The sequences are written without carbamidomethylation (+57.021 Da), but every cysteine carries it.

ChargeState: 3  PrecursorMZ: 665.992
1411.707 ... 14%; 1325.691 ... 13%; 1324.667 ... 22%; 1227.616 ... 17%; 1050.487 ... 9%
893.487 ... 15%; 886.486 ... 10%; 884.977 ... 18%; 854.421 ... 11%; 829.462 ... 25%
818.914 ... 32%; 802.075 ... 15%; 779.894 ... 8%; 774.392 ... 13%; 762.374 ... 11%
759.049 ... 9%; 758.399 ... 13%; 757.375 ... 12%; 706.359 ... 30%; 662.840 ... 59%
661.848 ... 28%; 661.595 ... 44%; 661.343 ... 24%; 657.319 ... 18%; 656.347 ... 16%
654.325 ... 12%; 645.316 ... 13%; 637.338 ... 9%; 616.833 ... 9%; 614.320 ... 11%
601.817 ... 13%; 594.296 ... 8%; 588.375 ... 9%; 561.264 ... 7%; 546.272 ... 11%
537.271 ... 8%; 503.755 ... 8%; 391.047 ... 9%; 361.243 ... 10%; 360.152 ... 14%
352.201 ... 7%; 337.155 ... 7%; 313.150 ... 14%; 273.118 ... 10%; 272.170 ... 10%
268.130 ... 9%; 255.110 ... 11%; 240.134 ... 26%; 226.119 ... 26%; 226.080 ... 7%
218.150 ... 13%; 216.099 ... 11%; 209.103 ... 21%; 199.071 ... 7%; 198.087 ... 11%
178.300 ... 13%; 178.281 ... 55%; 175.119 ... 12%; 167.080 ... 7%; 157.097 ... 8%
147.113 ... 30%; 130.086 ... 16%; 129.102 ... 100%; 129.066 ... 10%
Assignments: 147.113 y1; 352.201 y5^2; 537.271 y9^2; 1227.616 y11; 614.320 y11^2; 1324.667 y12; 662.840 y12^2; 1411.707 y13; 706.359 y13^2; 818.914 y15^2; 273.118 b3; 360.152 b4; 129.102 y1-H2O; 130.086 y1-NH3; 654.325 y12-NH3^2; 255.110 b3-H2O; 226.119 internal PGA; 313.150 internal QSP
Plausible peptides:
  GSQSPQSPPGAQGNWNQKK, probability 90%
Modified residues: none
Chemical formula: C84H130N28O29
Calculated monoisotopic mass: 1994.9559 Da
Backbone bonds with an ion: 8 of 18
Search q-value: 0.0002
Protein match: Sperm mitochondrial-associated cysteine-rich protein (Smcp, P15265)
Residues: 122-140
Organism: Mus musculus

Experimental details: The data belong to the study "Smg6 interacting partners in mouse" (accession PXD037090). organism=Mus musculus. Sample details: material: chromatoid body from testis; genotype: control (Smg6 floxed, Ngn3-Cre negative); extract: DDX4 immunoprecipitation (chromatoid body isolation). Proteins were digested with trypsin. Instrument = LTQ Orbitrap Elite; fragmentation = HCD.